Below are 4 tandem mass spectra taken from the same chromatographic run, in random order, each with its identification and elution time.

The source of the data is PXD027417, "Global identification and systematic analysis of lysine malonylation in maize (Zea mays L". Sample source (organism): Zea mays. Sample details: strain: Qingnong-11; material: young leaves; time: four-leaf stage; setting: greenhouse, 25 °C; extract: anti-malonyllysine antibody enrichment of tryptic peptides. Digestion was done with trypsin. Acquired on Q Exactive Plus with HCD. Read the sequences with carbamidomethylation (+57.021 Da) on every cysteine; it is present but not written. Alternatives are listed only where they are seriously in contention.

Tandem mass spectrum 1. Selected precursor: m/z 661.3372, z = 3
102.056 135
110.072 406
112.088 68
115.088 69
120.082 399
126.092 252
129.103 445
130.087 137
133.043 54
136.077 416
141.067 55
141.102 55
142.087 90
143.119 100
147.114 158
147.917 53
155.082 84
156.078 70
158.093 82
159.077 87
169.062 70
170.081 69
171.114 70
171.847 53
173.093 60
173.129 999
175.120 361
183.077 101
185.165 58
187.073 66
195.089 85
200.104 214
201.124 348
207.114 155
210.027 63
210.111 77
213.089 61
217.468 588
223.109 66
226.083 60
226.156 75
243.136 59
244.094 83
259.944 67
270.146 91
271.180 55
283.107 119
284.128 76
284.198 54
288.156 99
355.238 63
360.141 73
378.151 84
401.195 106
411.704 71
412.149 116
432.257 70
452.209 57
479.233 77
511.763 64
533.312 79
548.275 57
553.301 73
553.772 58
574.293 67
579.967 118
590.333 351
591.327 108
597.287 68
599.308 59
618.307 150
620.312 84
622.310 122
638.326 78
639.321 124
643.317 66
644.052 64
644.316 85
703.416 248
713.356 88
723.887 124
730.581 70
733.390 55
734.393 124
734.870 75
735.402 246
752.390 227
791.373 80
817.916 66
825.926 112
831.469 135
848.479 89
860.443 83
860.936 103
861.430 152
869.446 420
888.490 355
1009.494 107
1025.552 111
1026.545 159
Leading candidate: SLSFGHNK[+86.0004]HGQLGTGSLR
Probability: 0.99
Annotated peaks: 110.072: imm(H), 112.088: imm(R-NH3), 120.082: imm(F), 158.093: y1-NH3, 173.129: a2, 175.120: y1, 201.124: b2, 270.146: b3-H2O, 271.180: y2-NH3, 288.156: b3, 432.257: y4, 479.233: b8 2+, 533.312: y5, 590.333: y6, 591.327: y6 isotope, 620.312: y11 2+, 703.416: y7, 831.469: y8, 888.490: y9, 1025.552: y10
tR = 16.2 min

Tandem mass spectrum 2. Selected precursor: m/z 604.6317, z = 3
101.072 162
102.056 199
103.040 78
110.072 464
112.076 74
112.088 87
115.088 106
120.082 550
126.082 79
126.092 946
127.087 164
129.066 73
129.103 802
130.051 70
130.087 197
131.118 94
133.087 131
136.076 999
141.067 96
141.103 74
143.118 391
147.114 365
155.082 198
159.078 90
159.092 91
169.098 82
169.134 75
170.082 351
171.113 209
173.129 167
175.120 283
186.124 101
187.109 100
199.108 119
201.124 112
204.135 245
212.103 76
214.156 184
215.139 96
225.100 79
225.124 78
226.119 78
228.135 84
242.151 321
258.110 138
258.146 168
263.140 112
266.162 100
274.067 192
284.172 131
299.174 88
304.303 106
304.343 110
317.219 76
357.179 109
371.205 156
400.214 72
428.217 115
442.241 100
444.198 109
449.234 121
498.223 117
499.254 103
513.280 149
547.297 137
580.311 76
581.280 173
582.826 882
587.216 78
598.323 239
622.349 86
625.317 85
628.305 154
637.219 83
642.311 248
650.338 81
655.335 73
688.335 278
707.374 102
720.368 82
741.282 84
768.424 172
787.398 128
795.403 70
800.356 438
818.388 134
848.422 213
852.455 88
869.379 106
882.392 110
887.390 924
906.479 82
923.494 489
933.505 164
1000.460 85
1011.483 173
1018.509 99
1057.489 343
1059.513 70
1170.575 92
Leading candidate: K[+86.0004]AGAEVIGISGDDAASHK
Probability: 0.99
Annotated peaks: 102.056: imm(E), 110.072: imm(H), 129.103: y1-H2O, 130.087: y1-NH3, 147.114: y1, 187.109: a1, 258.110: int(GAE), 258.146: a2, 266.162: y2-H2O, 284.172: y2, 357.179: int(GAEV), 371.205: y3, 442.241: y4, 444.198: y9 2+, 513.280: y5, 628.305: y6, 642.311: b6, 800.356: y8, 869.379: y9-H2O, 887.390: y9, 1000.460: y10, 1057.489: y11, 1170.575: y12
tR = 15.5 min

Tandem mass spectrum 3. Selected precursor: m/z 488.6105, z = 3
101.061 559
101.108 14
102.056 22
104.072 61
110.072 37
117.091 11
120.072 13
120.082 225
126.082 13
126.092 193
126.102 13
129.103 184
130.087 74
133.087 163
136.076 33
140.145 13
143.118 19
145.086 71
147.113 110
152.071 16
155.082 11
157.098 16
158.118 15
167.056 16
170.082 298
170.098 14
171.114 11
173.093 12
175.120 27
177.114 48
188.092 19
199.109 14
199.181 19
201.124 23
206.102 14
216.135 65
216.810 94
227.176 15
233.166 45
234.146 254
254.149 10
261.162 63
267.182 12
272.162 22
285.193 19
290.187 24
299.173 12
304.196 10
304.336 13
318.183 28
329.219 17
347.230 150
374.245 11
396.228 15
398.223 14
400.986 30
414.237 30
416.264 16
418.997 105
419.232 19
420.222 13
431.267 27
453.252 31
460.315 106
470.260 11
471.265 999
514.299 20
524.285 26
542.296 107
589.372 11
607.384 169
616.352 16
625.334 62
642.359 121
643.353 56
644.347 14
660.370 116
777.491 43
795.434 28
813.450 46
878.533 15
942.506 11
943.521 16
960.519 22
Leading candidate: KGVEGATK[+86.0004]FLLSK
Probability: 0.99
Annotated peaks: 101.108: a1, 102.056: imm(E), 120.082: imm(F), 129.103: y1-H2O, 130.087: y1-NH3, 147.113: y1, 155.082: int(AT-H2O), 157.098: int(GV), 173.093: int(AT), 199.109: b4-NH3 2+, 199.181: int(LL-CO), 201.124: int(LS), 216.135: y2-H2O, 227.176: int(LL), 233.166: int(FL-CO), 234.146: y2, 261.162: int(FL), 267.182: b3-H2O, 285.193: b3, 304.196: y5 2+, 329.219: y3-H2O, 347.230: y3, 374.245: int(FLL), 396.228: b4-H2O, 414.237: b4, 420.222: b8-H2O 2+, 453.252: b5-H2O, 460.315: y4, 514.299: a6, 524.285: b6-H2O, 542.296: b6, 589.372: y5-H2O, 607.384: y5, 625.334: b7-H2O
tR = 23.2 min

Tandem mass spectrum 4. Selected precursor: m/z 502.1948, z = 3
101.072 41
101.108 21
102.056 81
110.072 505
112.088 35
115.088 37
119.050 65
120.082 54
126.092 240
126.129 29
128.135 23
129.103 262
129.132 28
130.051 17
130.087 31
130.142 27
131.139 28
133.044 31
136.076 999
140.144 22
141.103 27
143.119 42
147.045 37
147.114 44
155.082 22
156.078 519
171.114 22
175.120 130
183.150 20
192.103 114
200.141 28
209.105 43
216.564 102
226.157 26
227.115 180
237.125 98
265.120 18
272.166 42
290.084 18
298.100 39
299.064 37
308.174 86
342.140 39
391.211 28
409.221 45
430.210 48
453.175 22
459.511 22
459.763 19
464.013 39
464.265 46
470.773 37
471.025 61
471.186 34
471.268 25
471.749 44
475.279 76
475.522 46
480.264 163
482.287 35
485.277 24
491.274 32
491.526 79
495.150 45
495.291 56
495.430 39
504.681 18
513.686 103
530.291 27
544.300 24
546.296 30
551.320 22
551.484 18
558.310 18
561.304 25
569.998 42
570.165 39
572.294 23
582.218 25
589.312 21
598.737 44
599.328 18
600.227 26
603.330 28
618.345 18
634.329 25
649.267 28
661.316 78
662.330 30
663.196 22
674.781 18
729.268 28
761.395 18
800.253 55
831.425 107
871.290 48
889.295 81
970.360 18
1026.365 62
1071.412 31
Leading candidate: YTK[+86.0004]HCEEEDAH
Probability: 0.99
Annotated peaks: 102.056: imm(E), 110.072: imm(H), 133.044: imm(C(cam)), 136.076: imm(Y), 156.078: y1, 209.105: y2-H2O, 227.115: y2, 237.125: a2, 265.120: b2, 290.084: int(CE), 298.100: int(HC), 342.140: y3, 453.175: b6 2+, 471.186: y4, 504.681: y8-H2O 2+, 513.686: y8 2+, 582.218: b8 2+, 600.227: y5, 729.268: y6, 871.290: y7-H2O, 889.295: y7, 1026.365: y8
tR = 5.2 min